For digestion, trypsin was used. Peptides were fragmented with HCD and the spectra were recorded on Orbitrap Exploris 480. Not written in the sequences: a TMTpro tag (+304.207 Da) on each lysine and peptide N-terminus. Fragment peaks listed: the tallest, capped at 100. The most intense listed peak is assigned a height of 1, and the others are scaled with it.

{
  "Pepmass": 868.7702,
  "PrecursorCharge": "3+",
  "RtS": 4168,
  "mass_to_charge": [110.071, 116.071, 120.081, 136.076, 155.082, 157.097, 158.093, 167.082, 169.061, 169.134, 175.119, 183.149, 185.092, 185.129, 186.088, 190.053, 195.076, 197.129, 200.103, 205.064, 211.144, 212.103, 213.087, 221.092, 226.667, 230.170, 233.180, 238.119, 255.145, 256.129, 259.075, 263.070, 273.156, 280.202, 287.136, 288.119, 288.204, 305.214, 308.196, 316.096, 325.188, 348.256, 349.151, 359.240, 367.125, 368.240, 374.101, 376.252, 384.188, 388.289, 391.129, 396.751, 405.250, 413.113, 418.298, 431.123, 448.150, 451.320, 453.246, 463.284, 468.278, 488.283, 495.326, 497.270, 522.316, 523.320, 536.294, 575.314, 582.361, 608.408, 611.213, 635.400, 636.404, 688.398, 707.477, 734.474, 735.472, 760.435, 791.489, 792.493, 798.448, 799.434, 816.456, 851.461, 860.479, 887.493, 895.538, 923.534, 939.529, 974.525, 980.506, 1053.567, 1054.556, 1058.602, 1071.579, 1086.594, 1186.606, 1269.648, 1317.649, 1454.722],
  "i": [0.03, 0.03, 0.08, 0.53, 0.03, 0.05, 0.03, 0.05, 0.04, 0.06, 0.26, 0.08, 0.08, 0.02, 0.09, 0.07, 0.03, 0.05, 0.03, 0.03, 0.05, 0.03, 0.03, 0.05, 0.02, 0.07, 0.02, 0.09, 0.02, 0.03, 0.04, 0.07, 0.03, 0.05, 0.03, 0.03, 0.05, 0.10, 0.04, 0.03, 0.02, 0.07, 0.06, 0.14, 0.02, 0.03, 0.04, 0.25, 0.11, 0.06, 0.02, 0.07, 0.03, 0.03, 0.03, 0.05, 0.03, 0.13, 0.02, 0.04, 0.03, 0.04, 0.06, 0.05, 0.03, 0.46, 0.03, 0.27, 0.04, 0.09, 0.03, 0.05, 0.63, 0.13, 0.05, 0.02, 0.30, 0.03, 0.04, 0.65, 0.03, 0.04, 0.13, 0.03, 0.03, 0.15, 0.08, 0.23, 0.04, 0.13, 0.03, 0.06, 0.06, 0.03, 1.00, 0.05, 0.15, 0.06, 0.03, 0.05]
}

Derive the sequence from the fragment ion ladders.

The precursor has m/z 868.7702 and charge 3+, which gives a neutral mass of 2603.289 Da.

y series | from C-terminus | start H2O + H+ (19.018):
y1 175.119: +156.101 = R
y2 288.204: +113.085 = L/I
y3 359.240: +71.036 = A
y4 488.283: +129.043 = E
y5 575.314: +87.031 = S
y6 688.398: +113.084 = L/I
y7 816.456: +128.058 = Q
y8 887.493: +71.037 = A
y9 974.525: +87.032 = S
y10 1071.579: +97.054 = P
y11 1186.606: +115.027 = D
From the final y ion to the whole peptide (MH+): 1417.69 = a stretch that the mass alone does not identify

b ions, from the N-terminus, starting at a proton (1.007):
b1 376.252: +375.245 = A with the terminal +304.21
b2 523.320: +147.068 = F
b3 636.404: +113.084 = L/I
b4 735.472: +99.068 = V
b5 792.493: +57.021 = G
b6 923.534: +131.041 = M
b7 1086.594: +163.060 = Y

Across the two ladders, b 1086.594 to the complement of y 1186.606: 332.10 = a stretch that the mass alone does not identify

Putting the steps together: AFLVGMY<332.10>DPSAQLSEALR. This is not a full sequence. I and L are not distinguished.

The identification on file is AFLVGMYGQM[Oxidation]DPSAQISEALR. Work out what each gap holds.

GQM[Oxidation] accounts for the 332.10 gap (calc. 332.115).
Whole peptide: calculated 2603.305 Da, measured 2603.289.

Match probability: 85%
Other candidates: AFLVGM[Oxidation]YGQMDPSAQISEALR (confidence 15%)
Peak annotations under the best match:
- 175.119: y1 +R
- 288.204: y2 +L
- 359.240: y3 +A
- 488.283: y4 +E
- 575.314: y5 +S
- 688.398: y6 +I
- 816.456: y7 +Q
- 887.493: y8 +A
- 974.525: y9 +S
- 1071.579: y10 +P
- 536.294: y10(2+)
- 1186.606: y11 +D
- 376.252: b1 +A
- 523.320: b2 +F
- 636.404: b3 +L
- 735.472: b4 +V
- 792.493: b5 +G
- 923.534: b6 +M
- 1086.594: b7 +Y
- 158.093: y1-17
- 798.448: y7-18
- 799.434: y7-17
- 1053.567: y10-18
- 1054.556: y10-17
- 1269.648: y12-64
- 1454.722: y14-64
- 348.256: a1
- 495.326: a2
- 608.408: a3
- 707.477: a4
- 895.538: a6
- 1058.602: a7
- 157.097: internal VG
- 167.082: internal PS-18
- 185.092: internal PS
- 185.129: internal AL
- 186.088: internal GQ
- 200.103: internal AQ
- 213.087: internal DP
- 221.092: internal YG
- 238.119: internal PSA-18
- 256.129: internal PSA
- 263.070: internal M[Oxidation]D
- 287.136: internal SAQ
- 288.119: internal SEA
- 349.151: internal YGQ
- 384.188: internal PSAQ
- 391.129: internal QM[Oxidation]D
- 448.150: internal GQM[Oxidation]D
- 497.270: internal PSAQI
- 120.081: imm(F)
- 136.076: imm(Y)
- 305.214: whole tag